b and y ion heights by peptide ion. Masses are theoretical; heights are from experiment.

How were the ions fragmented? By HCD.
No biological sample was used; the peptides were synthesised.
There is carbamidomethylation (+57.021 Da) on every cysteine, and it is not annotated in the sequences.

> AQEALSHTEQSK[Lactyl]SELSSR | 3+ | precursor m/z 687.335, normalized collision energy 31
[200.103,100] b2
[678.342,95] y6
[930.950,78] y16²⁺
[866.429,34] y15²⁺
[329.146,31] b3
[774.368,30] y13²⁺
[965.490,28] y8
[349.183,27] y3
[462.267,27] y4
[830.910,21] y14²⁺
[730.852,21] y12²⁺
[591.310,21] y5
[175.119,17] y1
[878.458,17] y7
[967.448,13] b9
[1323.639,13] y11
[1093.548,13] y9
[262.151,12] y2
[1222.591,6] y10
[1182.539,5] b11
[400.183,5] b4
[439.733,5] y7²⁺
[591.773,4] b11²⁺
[483.249,4] y8²⁺
[1460.698,3] y12
[737.358,3] b7
[484.228,2] b9²⁺
[548.257,2] b10²⁺
[1095.506,2] b10
[600.299,2] b6
[513.267,2] b5
[419.706,1] b8²⁺
[856.410,1] b15²⁺
[1382.655,1] b12
[735.347,1] b13²⁺
[339.674,1] y6²⁺
[1547.730,1] y13
[231.637,1] y4²⁺
[838.405,1] b8
[943.442,1] b17²⁺
[547.278,1] y9²⁺
[691.831,1] b12²⁺

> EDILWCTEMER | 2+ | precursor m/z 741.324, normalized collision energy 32
[1011.402,100] y7
[245.077,92] b2
[825.323,84] y6
[358.161,70] b3
[175.119,35] y1
[1124.486,32] y8
[665.292,20] y5
[435.202,13] y3
[304.162,8] y2
[564.245,5] y4
[657.324,4] b5
[918.403,2] b7
[1307.528,1] b10
[506.205,1] y7²⁺
[817.355,1] b6
[1047.445,1] b8
[1352.597,1] y10

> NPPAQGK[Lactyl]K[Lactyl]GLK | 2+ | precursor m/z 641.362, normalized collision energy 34
[1070.620,100] y9
[584.340,95] y10²⁺
[973.568,36] y8
[774.472,32] y6
[147.113,31] y1
[535.814,29] y9²⁺
[902.531,17] y7
[212.103,16] b2
[317.218,12] y3
[517.334,11] y4
[309.156,8] b3
[260.197,5] y2
[965.505,4] b8
[1022.527,3] b9
[508.251,3] b5
[380.193,2] b4

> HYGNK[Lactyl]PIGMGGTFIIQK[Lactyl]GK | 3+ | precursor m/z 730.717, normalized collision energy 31
[147.113,100] y1
[672.310,96] b5
[939.468,49] b8
[645.393,49] y5
[532.309,32] y4
[532.311,32] y9²⁺
[470.238,32] b8²⁺
[404.250,30] y3
[882.447,25] b7
[758.477,24] y6
[441.727,24] b7²⁺
[1120.636,24] y10
[301.130,23] b2
[204.134,14] y2
[564.269,13] b10²⁺
[1308.698,11] y12
[472.194,11] b4
[592.779,10] b11²⁺
[336.659,10] b5²⁺
[905.545,10] y7
[1127.530,8] b10
[1063.615,6] y9
[945.511,6] y17²⁺
[1285.599,5] b12
[1184.552,5] b11
[1070.509,3] b9
[1006.593,3] y8
[769.363,2] b6
[829.922,2] b15²⁺
[1432.668,2] b13
[759.921,1] y14²⁺

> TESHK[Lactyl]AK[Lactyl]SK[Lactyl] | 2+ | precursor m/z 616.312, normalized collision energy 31
[306.166,100] y2
[219.134,63] y1
[726.342,35] b6
[655.305,32] b5
[926.458,29] b7
[110.071,25] imm(H)
[231.098,15] b2
[455.188,11] b4
[1013.490,11] b8
[389.221,10] y5²⁺
[289.163,7] y4²⁺
[506.282,7] y3
[463.733,6] b7²⁺
[1001.526,6] y7
[328.156,3] b5²⁺
[507.249,2] b8²⁺
[914.494,1] y6
[777.435,1] y5

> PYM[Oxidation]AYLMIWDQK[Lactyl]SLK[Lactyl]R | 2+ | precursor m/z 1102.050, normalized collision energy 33
[1204.632,100] y8
[175.119,94] y1
[1448.757,76] y10
[903.526,70] y6
[1561.841,65] y11
[408.159,61] b3
[1317.716,59] y9
[479.196,47] b4
[261.123,39] b2
[642.259,34] b5

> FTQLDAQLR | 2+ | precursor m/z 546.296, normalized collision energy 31
[715.410,100] y6
[602.326,97] y5
[843.468,79] y7
[487.299,68] y4
[175.119,63] y1
[249.123,30] b2
[288.203,21] y2
[944.516,21] y8
[416.262,16] y3
[377.182,11] b3
[605.293,3] b5
[472.762,3] y8²⁺
[490.266,2] b4
[804.389,1] b7
[301.666,1] y5²⁺
[358.208,1] y6²⁺

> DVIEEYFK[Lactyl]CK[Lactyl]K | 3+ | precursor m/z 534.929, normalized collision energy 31
[328.187,100] b3
[215.103,45] b2
[147.113,44] y1
[457.229,26] b4
[347.229,23] y2
[586.272,7] b5
[749.335,3] b6
[507.260,2] y3
[728.837,1] b10²⁺
[1096.520,1] b8
[707.376,1] y4
[354.191,1] y4²⁺

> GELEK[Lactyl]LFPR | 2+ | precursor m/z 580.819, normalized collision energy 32
[272.172,100] y2
[187.071,96] b2
[175.119,92] y1
[300.155,87] b3
[861.483,66] y6
[429.198,66] b4
[532.324,54] y4
[419.240,46] y3
[732.440,41] y5
[974.567,26] y7
[487.787,14] y7²⁺
[629.314,9] b5
[889.467,2] b7
[742.398,1] b6

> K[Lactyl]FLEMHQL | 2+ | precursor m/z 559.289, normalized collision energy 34
[770.387,100] y6
[397.219,78] y3
[348.192,74] b2
[528.260,72] y4
[917.455,61] y7
[657.302,51] y5
[461.276,41] b3
[260.160,24] y2
[858.418,13] b6
[590.318,12] b4
[493.742,11] b7²⁺
[721.359,9] b5
[429.713,8] b6²⁺
[132.102,3] y1

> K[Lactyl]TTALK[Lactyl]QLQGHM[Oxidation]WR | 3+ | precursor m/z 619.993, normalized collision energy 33
[702.314,100] y5
[830.373,89] y6
[175.119,79] y1
[1071.515,75] y8
[778.904,71] y12²⁺
[943.457,69] y7
[302.171,60] b2
[636.319,53] y9²⁺
[692.861,43] y10²⁺
[508.234,39] y3
[403.219,35] b3
[728.380,30] y11²⁺
[1271.631,28] y9
[361.198,28] y2
[829.428,25] y13²⁺
[645.293,25] y4
[587.340,25] b5
[474.256,19] b4
[787.456,13] b6
[536.261,12] y8²⁺
[394.232,7] b6²⁺
[915.515,7] b7
[351.661,7] y5²⁺
[323.150,5] y4²⁺
[458.261,4] b7²⁺

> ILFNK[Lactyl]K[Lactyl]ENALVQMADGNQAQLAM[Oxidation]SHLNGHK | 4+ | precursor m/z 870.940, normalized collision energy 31
[601.824,100] b9²⁺
[1010.484,59] y9
[1202.642,43] b9
[147.113,41] y1
[227.175,33] b2
[904.429,26] y17²⁺
[1315.726,26] b10
[1083.513,24] y20²⁺
[969.949,23] y18²⁺
[792.411,19] y7
[939.447,16] y8
[568.320,15] y5
[811.397,15] y15²⁺
[868.910,14] y16²⁺
[658.366,14] b10²⁺
[1414.794,13] b11
[720.365,13] b18³⁺
[374.244,12] b3
[566.306,10] b8²⁺
[888.519,10] b6
[472.270,10] b11³⁺
[725.865,9] y13²⁺
[661.835,8] y12²⁺
[284.172,8] y2
[1322.663,7] y12
[626.317,7] y11²⁺
[1009.507,7] b26³⁺
[824.425,7] b21³⁺
[1047.522,7] b27³⁺
[707.901,6] b11²⁺
[1140.055,6] y21²⁺
[782.886,5] y14²⁺
[1621.786,5] y15
[484.246,5] y13³⁺
[1542.853,4] b12
[1251.626,3] y11
[541.267,3] y15³⁺
[1131.604,2] b8
[1123.568,2] y10
[1017.562,2] b7
[1179.592,2] b20²⁺
[1513.757,2] b26²⁺
[1388.686,1] b24²⁺
[930.482,1] b15²⁺
[760.372,1] y21³⁺

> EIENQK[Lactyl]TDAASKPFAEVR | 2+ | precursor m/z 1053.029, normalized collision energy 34
[718.388,100] y6
[1291.664,44] y12
[1075.589,41] y10
[1004.552,32] y9
[933.515,32] y8
[1190.616,31] y11
[274.187,29] y2
[1491.780,28] y13
[175.119,23] y1
[846.483,16] y7
[243.134,12] b2
[1619.839,9] y14
[403.230,8] y3
[814.394,7] b6
[867.444,6] y15²⁺
[614.278,5] b5

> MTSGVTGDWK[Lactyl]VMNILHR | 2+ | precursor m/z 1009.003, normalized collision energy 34
[1541.789,100] y12
[882.498,66] y7
[1268.693,64] y9
[1440.742,64] y11
[175.119,62] y1
[783.429,53] y6
[1082.614,48] y8
[425.262,33] y3
[652.389,32] y5
[312.178,26] y2
[1383.720,23] y10
[377.149,12] b4
[233.095,11] b2
[538.346,10] y4
[476.217,9] b5
[1784.911,8] y15
[577.265,5] b6